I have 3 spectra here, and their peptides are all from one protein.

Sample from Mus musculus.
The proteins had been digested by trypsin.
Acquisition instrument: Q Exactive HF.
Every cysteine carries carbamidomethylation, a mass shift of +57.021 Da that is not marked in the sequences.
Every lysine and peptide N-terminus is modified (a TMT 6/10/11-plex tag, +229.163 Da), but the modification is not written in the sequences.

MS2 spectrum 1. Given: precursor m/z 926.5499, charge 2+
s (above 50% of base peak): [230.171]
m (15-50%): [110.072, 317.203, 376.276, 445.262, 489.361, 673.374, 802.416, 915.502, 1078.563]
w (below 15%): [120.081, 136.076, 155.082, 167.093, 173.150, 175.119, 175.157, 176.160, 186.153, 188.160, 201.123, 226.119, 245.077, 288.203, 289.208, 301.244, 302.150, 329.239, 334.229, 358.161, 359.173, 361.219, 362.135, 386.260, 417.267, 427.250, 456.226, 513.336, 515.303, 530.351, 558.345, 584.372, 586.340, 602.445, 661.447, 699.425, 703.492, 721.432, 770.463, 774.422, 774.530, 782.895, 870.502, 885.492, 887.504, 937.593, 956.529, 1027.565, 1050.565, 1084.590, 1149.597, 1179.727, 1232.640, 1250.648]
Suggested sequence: SQIDELYATIKI
Match confidence: very strong, 99%
Identified fragments:
136.076: imm(Y)
230.171: whole tag
245.077: int(DE)
289.208: a1
317.203: b1
358.161: int(IDE)
417.267: a2
427.250: b2-H2O
445.262: b2
489.361: y2
530.351: a3
558.345: b3
602.445: y3
673.374: b4
703.492: y4
774.422: a5
774.530: y5
802.416: b5
887.504: a6
915.502: b6
937.593: y6
1050.565: a7
1078.563: b7
1149.597: b8
1179.727: y8
1232.640: b9-H2O
1250.648: b9

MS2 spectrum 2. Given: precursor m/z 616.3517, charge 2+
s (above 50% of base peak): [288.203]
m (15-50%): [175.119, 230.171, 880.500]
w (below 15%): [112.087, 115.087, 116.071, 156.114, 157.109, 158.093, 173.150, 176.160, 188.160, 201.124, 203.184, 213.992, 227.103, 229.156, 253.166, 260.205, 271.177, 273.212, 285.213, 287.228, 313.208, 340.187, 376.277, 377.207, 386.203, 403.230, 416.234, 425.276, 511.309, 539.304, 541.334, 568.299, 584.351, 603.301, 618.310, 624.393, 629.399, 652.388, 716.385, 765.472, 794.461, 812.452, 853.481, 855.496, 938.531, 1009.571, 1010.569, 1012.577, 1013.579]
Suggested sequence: M(ox)PELIDIR
Match confidence: very strong, 99%
Identified fragments:
112.087: imm(R-NH3)
157.109: y1-H2O
158.093: y1-NH3
175.119: y1
227.103: int(PE)
230.171: whole tag
271.177: y2-NH3
288.203: y2
340.187: int(PEL)
377.207: b1
386.203: y3-NH3
403.230: y3
539.304: b3-CH4SO
568.299: int(PELID)
584.351: parent-CH4SO++
603.301: b3
629.399: y5
652.388: b4-CH4SO
716.385: b4
765.472: b5-CH4SO
855.496: y7
880.500: b6-CH4SO

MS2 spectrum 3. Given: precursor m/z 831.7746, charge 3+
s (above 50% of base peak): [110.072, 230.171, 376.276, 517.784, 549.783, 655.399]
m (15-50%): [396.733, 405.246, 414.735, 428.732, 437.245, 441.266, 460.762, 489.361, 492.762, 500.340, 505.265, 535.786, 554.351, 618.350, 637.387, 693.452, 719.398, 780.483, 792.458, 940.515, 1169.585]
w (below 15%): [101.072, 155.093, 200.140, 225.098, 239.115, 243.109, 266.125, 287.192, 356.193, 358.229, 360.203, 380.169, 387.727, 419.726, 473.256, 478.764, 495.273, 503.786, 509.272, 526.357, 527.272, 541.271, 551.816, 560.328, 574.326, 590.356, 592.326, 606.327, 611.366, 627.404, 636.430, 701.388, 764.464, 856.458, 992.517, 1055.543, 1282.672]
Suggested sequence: GAM(ox)ITHQNIINDCSGFIK
Match confidence: very strong, 99%
Identified fragments:
101.072: imm(Q)
110.072: imm(H)
230.171: whole tag
239.115: int(TH)
243.109: int(QN)
266.125: int(HQ)
287.192: b1
356.193: int(QNI)
358.229: b2
376.276: y1
380.169: int(HQN)
419.726: b6-H2O++
428.732: b6++
441.266: b3-CH4SO
489.361: y2
492.762: b7++
505.265: b3
541.271: b8-NH3++
549.783: b8++
554.351: b4-CH4SO
590.356: a4
606.327: b9++
618.350: b4
636.430: y3
655.399: b5-CH4SO
693.452: y4
701.388: b5-H2O
719.398: b5
780.483: y5
792.458: b6-CH4SO
856.458: b6
940.515: y6
1055.543: y7
1169.585: y8
1282.672: y9

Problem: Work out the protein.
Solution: Long-chain-fatty-acid--CoA ligase 1 (Acsl1, P41216).

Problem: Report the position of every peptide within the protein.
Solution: MPELIDIR (12-19), GAMITHQNIINDCSGFIK (286-303), SQIDELYATIKI (688-699).

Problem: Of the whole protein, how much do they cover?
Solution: 5% of the sequence (38 out of 699 residues).